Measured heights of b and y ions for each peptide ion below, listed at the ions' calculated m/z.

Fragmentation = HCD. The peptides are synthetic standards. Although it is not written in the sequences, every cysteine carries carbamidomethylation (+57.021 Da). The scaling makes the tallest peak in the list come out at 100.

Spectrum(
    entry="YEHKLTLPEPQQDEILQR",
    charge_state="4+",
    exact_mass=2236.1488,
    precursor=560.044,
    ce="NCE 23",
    peaks=[
    (175.119, 9, "y1"),
    (208.634, 8, "y3 2+"),
    (265.176, 9, "y4 2+"),
    (293.113, 2, "b2"),
    (303.178, 26, "y2"),
    (328.183, 1, "b8 3+"),
    (329.698, 1, "y5 2+"),
    (387.211, 3, "y6 2+"),
    (403.549, 2, "b10 3+"),
    (416.262, 96, "y3"),
    (430.172, 1, "b3"),
    (443.245, 13, "b7 2+"),
    (446.235, 15, "b11 3+"),
    (451.241, 8, "y7 2+"),
    (488.921, 5, "b12 3+"),
    (491.771, 4, "b8 2+"),
    (527.263, 14, "b13 3+"),
    (529.346, 64, "y4"),
    (556.293, 100, "b9 2+"),
    (563.796, 8, "y9 2+"),
    (570.277, 8, "b14 3+"),
    (604.819, 15, "b10 2+"),
    (645.667, 1, "b16 3+"),
    (649.022, 1, "y16 3+"),
    (658.388, 36, "y5"),
    (668.848, 65, "b11 2+"),
    (671.351, 5, "b5"),
    (676.844, 5, "y11 2+"),
    (732.878, 25, "b12 2+"),
    (733.386, 21, "y12 2+"),
    (772.399, 2, "b6"),
    (773.415, 45, "y6"),
    (790.391, 31, "b13 2+"),
    (854.912, 55, "b14 2+"),
    (885.483, 10, "b7"),
    (901.474, 19, "y7"),
    (911.455, 11, "b15 2+"),
    (1029.532, 1, "y8"),
    (1111.578, 6, "b9")
]
)

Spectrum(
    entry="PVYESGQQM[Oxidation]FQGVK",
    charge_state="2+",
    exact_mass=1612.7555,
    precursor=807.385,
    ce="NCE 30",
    peaks=[
    (147.113, 20, "y1"),
    (197.128, 100, "b2"),
    (246.181, 3, "y2"),
    (303.203, 28, "y3"),
    (360.192, 39, "b3"),
    (431.261, 12, "y4"),
    (489.234, 29, "b4"),
    (563.271, 3, "y10 2+"),
    (576.266, 9, "b5"),
    (578.330, 18, "y5"),
    (633.288, 3, "b6"),
    (709.324, 10, "y12 2+"),
    (725.365, 14, "y6"),
    (761.346, 5, "b7"),
    (853.424, 15, "y7"),
    (889.405, 5, "b8"),
    (981.482, 7, "y8"),
    (1036.440, 3, "b9"),
    (1038.504, 28, "y9"),
    (1125.536, 45, "y10"),
    (1254.578, 24, "y11"),
    (1368.589, 2, "b12"),
    (1417.642, 47, "y12"),
    (1516.710, 7, "y13")
]
)

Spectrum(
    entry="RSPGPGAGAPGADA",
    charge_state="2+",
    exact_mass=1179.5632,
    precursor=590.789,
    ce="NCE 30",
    peaks=[
    (205.082, 13, "y2"),
    (244.140, 6, "b2"),
    (276.119, 2, "y3"),
    (312.167, 2, "b7 2+"),
    (333.140, 1, "y4"),
    (340.677, 4, "b8 2+"),
    (376.196, 7, "b9 2+"),
    (398.215, 2, "b4"),
    (424.722, 3, "b10 2+"),
    (430.193, 77, "y5"),
    (453.233, 5, "b11 2+"),
    (488.752, 5, "b12 2+"),
    (501.230, 2, "y6"),
    (546.265, 1, "b13 2+"),
    (552.289, 2, "b6"),
    (623.326, 8, "b7"),
    (680.347, 7, "b8"),
    (751.385, 100, "b9"),
    (905.459, 6, "b11"),
    (937.437, 5, "y12"),
    (976.496, 10, "b12"),
    (1091.523, 1, "b13")
]
)

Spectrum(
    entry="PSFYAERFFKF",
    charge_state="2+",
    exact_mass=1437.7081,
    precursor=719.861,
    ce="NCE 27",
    peaks=[
    (166.086, 19, "y1"),
    (185.092, 49, "b2"),
    (294.181, 55, "y2"),
    (332.160, 27, "b3"),
    (441.250, 9, "y3"),
    (495.224, 12, "b4"),
    (499.740, 6, "b8 2+"),
    (566.261, 6, "b5"),
    (573.274, 9, "b9 2+"),
    (588.318, 5, "y4"),
    (627.819, 30, "y9 2+"),
    (637.322, 100, "b10 2+"),
    (671.335, 42, "y10 2+"),
    (695.304, 7, "b6"),
    (744.419, 15, "y5"),
    (851.405, 9, "b7"),
    (873.462, 19, "y6"),
    (944.499, 55, "y7"),
    (998.473, 17, "b8"),
    (1107.562, 64, "y8"),
    (1145.542, 59, "b9"),
    (1254.631, 36, "y9"),
    (1273.636, 6, "b10"),
    (1341.663, 41, "y10")
]
)

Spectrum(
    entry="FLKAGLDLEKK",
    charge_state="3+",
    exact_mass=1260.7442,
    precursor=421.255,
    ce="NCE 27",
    peaks=[
    (147.113, 16, "y1"),
    (259.171, 24, "y4 2+"),
    (261.160, 13, "b2"),
    (275.208, 22, "y2"),
    (316.684, 17, "y5 2+"),
    (373.216, 9, "b7 2+"),
    (389.255, 2, "b3"),
    (401.737, 4, "y7 2+"),
    (404.250, 18, "y3"),
    (437.256, 15, "y8 2+"),
    (460.292, 3, "b4"),
    (494.279, 2, "b9 2+"),
    (501.303, 100, "y9 2+"),
    (517.334, 29, "y4"),
    (557.845, 64, "y10 2+"),
    (630.397, 7, "b6"),
    (632.361, 33, "y5"),
    (745.424, 27, "b7"),
    (802.467, 13, "y7"),
    (858.508, 3, "b8"),
    (873.504, 32, "y8")
]
)

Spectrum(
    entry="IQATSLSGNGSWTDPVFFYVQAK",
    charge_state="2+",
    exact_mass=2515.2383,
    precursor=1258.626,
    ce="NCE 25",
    peaks=[
    (218.150, 15, "y2"),
    (242.150, 29, "b2"),
    (313.187, 19, "b3"),
    (346.208, 44, "y3"),
    (445.277, 47, "y4"),
    (501.267, 13, "b5"),
    (608.340, 58, "y5"),
    (614.351, 21, "b6"),
    (755.409, 64, "y6"),
    (872.447, 14, "b9"),
    (902.477, 63, "y7"),
    (929.469, 24, "b10"),
    (951.955, 11, "y17 2+"),
    (1016.501, 17, "b11"),
    (1098.598, 100, "y9"),
    (1102.537, 11, "y20 2+"),
    (1138.055, 19, "y21 2+"),
    (1202.580, 18, "b12"),
    (1213.625, 35, "y10"),
    (1314.673, 54, "y11"),
    (1418.655, 27, "b14"),
    (1500.752, 23, "y12"),
    (1587.784, 25, "y13"),
    (1614.776, 14, "b16"),
    (1644.806, 48, "y14"),
    (1758.849, 14, "y15"),
    (1815.870, 38, "y16"),
    (1902.902, 39, "y17")
]
)

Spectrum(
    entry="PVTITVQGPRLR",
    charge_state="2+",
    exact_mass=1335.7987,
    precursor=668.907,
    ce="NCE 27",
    peaks=[
    (175.119, 100, "y1"),
    (197.128, 97, "b2"),
    (288.203, 31, "y2"),
    (298.176, 31, "b3"),
    (570.846, 34, "y10 2+"),
    (726.437, 28, "y6"),
    (825.505, 34, "y7"),
    (926.553, 45, "y8"),
    (1162.694, 42, "b11")
]
)

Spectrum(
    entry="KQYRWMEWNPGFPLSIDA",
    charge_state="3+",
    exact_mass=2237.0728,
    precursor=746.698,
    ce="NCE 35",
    peaks=[
    (205.082, 88, "y2"),
    (257.161, 2, "b2"),
    (318.166, 10, "y3"),
    (405.198, 4, "y4"),
    (576.325, 3, "b4"),
    (604.787, 5, "b8 2+"),
    (615.335, 23, "y6"),
    (661.809, 51, "b9 2+"),
    (710.335, 10, "b10 2+"),
    (738.846, 75, "b11 2+"),
    (762.403, 3, "y7"),
    (762.405, 3, "b5"),
    (812.380, 100, "b12 2+"),
    (860.906, 5, "b13 2+"),
    (893.445, 4, "b6"),
    (916.477, 5, "y9"),
    (917.448, 12, "b14 2+"),
    (960.964, 7, "b15 2+"),
    (1022.488, 6, "b7"),
    (1208.567, 5, "b8"),
    (1322.610, 21, "b9"),
    (1476.683, 3, "y13"),
    (1476.684, 3, "b11")
]
)

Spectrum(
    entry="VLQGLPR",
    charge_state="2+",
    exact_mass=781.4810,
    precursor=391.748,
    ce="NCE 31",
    peaks=[
    (175.119, 20, "y1"),
    (213.160, 10, "b2"),
    (272.172, 100, "y2"),
    (285.672, 3, "y5 2+"),
    (385.256, 4, "y3"),
    (442.277, 47, "y4"),
    (570.336, 69, "y5"),
    (683.420, 13, "y6")
]
)

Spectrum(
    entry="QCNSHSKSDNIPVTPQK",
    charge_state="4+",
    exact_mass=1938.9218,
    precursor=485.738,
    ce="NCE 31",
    peaks=[
    (147.113, 4, "y1"),
    (186.616, 1, "y3 2+"),
    (275.171, 5, "y2"),
    (289.096, 2, "b2"),
    (314.119, 1, "b5 2+"),
    (335.200, 43, "y6 2+"),
    (372.224, 63, "y3"),
    (386.825, 1, "b10 3+"),
    (473.272, 31, "y4"),
    (522.712, 5, "b9 2+"),
    (572.340, 13, "y5"),
    (579.733, 18, "b10 2+"),
    (636.275, 3, "b11 2+"),
    (669.393, 100, "y6"),
    (714.262, 3, "b6")
]
)

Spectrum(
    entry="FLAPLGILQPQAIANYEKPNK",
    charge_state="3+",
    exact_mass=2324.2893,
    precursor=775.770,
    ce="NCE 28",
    peaks=[
    (147.113, 2, "y1"),
    (261.156, 100, "y2"),
    (261.160, 100, "b2"),
    (332.197, 36, "b3"),
    (358.208, 20, "y3"),
    (429.250, 2, "b4"),
    (446.730, 2, "y7 2+"),
    (482.248, 5, "y8 2+"),
    (486.303, 8, "y4"),
    (538.790, 3, "y9 2+"),
    (542.334, 3, "b5"),
    (574.309, 1, "y10 2+"),
    (599.355, 3, "b6"),
    (615.346, 4, "y5"),
    (686.865, 34, "y12 2+"),
    (712.439, 5, "b7"),
    (750.894, 10, "y13 2+"),
    (778.409, 4, "y6"),
    (807.436, 25, "y14 2+"),
    (863.978, 7, "y15 2+"),
    (892.489, 50, "y16 2+"),
    (949.031, 13, "y17 2+"),
    (953.582, 3, "b9"),
    (963.489, 16, "y8"),
    (997.557, 96, "y18 2+"),
    (1033.076, 38, "y19 2+"),
    (1033.078, 38, "b19 2+"),
    (1076.573, 4, "y9"),
    (1090.099, 3, "b20 2+"),
    (1147.611, 5, "y10"),
    (1275.669, 2, "y11"),
    (1372.722, 22, "y12"),
    (1500.781, 4, "y13")
]
)